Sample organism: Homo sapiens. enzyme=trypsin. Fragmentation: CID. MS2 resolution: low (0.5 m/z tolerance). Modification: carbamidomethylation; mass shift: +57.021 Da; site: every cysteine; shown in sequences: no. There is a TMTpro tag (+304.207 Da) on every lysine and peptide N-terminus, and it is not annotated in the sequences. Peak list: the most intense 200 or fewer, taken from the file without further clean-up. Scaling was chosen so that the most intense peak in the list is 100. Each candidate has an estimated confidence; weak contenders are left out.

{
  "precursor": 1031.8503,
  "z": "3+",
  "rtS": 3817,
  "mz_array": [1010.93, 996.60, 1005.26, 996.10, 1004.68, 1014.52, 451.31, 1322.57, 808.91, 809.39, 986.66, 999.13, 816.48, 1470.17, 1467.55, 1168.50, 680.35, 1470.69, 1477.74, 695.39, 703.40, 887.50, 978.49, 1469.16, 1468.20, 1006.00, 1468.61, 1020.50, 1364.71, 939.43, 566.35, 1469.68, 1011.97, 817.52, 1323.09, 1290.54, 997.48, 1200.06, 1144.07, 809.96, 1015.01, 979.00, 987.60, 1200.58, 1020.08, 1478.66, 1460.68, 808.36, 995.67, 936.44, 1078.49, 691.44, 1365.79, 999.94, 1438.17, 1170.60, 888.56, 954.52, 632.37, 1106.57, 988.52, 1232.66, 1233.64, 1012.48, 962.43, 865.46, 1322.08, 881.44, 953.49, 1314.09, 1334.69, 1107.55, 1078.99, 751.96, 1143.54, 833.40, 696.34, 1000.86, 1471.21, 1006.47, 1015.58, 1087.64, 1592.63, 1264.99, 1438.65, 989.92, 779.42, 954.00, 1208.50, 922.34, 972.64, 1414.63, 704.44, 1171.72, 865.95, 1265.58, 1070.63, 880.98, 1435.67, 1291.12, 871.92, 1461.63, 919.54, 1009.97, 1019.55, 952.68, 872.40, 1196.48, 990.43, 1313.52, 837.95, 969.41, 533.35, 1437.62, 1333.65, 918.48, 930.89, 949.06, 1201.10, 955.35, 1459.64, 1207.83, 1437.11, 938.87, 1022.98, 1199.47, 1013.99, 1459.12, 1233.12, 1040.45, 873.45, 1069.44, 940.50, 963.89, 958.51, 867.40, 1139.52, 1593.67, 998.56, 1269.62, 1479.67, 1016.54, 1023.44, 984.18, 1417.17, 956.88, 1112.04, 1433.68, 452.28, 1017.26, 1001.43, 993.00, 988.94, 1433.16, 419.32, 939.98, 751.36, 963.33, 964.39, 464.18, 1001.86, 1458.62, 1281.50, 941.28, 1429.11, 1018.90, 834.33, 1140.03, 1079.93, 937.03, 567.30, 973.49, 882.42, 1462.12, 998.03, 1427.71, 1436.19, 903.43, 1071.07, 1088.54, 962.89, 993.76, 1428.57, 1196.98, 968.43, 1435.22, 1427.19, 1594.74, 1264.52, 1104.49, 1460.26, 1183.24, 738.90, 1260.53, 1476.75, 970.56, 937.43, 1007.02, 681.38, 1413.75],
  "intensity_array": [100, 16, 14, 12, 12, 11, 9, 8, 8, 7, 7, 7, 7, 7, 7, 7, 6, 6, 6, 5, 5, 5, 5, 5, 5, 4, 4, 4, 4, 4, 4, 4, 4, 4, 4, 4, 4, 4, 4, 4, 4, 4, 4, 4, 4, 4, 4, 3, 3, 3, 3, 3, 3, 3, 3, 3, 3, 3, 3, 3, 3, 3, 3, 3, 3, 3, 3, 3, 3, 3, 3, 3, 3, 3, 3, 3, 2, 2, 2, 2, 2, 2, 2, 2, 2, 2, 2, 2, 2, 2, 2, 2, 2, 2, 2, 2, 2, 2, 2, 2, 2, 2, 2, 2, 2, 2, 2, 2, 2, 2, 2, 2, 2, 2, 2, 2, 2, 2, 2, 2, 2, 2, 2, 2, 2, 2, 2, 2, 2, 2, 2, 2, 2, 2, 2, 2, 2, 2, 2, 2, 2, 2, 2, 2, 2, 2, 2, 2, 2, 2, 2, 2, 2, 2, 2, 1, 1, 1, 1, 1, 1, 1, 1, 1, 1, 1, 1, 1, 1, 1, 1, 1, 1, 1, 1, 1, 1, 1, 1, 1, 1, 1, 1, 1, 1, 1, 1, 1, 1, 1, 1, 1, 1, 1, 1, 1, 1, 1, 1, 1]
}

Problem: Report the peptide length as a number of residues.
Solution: A total of 22 residues.

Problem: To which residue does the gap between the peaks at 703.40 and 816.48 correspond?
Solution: The peaks are 113.08 apart, matching leucine or isoleucine (L/I) with residue mass 113.08.

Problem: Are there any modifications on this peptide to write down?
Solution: Yes, it carries oxidation on M17.

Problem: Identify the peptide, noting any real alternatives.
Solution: NNVAIAVTYNHDGSYSM[Oxidation]QIEDK (confidence 0.99)

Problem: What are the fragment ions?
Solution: y1 (451.31); y1 13C (452.28); y2 (566.35); y2 13C (567.30); b3 (632.37); y3 (695.39); y3 13C (696.34); b4 (703.40); b4 13C (704.44); b12 2+ (808.91); b5 (816.48); b5 13C (817.52); y12 2+ (865.46); b14 2+ (880.98); b6 (887.50); b6 13C (888.56); y5 (936.44); b7 (986.66); b7 13C (987.60); b16 2+ (1006.00); b8 (1087.64); b8 13C (1088.54); b18 2+ (1143.54); y7 (1170.60); y7 13C (1171.72); b19 2+ (1200.06); b9-H2O (1232.66); b21 2+ (1322.57); b10 (1364.71); b10 13C (1365.79); y10-NH3 (1460.68); y10-NH3 13C (1461.63); y10 (1477.74); y10 13C (1478.66)

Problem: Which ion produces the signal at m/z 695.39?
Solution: For m/z 695.39, the assignment is y3: the last 3 residues (EDK), charge 1+.

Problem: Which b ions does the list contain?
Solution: b3, b4, b5, b6, b7, b8, b10, b12, b14, b16, b18, b19 and b21.

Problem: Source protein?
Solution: Methylcrotonoyl-CoA carboxylase subunit alpha, mitochondrial (MCCC1, Q96RQ3), residues 560 to 581.